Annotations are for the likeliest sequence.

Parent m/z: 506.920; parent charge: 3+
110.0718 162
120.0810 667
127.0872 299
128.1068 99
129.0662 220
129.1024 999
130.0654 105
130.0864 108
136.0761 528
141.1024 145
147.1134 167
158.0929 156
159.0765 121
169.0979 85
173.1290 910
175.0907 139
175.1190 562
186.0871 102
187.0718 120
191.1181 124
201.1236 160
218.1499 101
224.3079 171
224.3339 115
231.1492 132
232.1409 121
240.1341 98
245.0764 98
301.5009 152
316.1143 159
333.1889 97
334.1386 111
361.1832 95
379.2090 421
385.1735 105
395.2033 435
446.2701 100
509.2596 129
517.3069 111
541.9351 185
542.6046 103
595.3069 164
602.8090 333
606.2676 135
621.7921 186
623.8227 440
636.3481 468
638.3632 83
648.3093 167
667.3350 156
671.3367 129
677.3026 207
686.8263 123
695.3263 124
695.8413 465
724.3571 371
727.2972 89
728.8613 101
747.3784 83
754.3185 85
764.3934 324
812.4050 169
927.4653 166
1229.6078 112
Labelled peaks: 175.1190 y1 +R, 333.1889 y3 +SA, 446.2701 y4 +L, 517.3069 y5 +A, 595.3069 y11^2, 623.8227 y12^2 +G, 667.3350 y13^2 +S, 695.8413 y14^2 +G, 724.3571 y15^2 +G, 129.0662 b2 +AG, 186.0871 b3 +G, 1229.6078 y12-NH3, 158.0929 a3
Candidate: AGGSGGGREWSALSAR (confident)
Modifications: none
Chemical formula: C62H99N23O22
Calculated monoisotopic mass: 1517.7335 Da
Intensity explained: 22%
Cleavages seen: 9 of 15
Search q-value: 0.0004
Precursor neutral mass: 1517.738 Da

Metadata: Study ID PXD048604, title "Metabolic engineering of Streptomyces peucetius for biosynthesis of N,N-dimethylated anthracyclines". In terms of species, the sample is from Streptomyces peucetius subsp. caesius. Cleavage enzyme: trypsin. The fragmentation method was HCD, and the measurements were made on Q Exactive HF.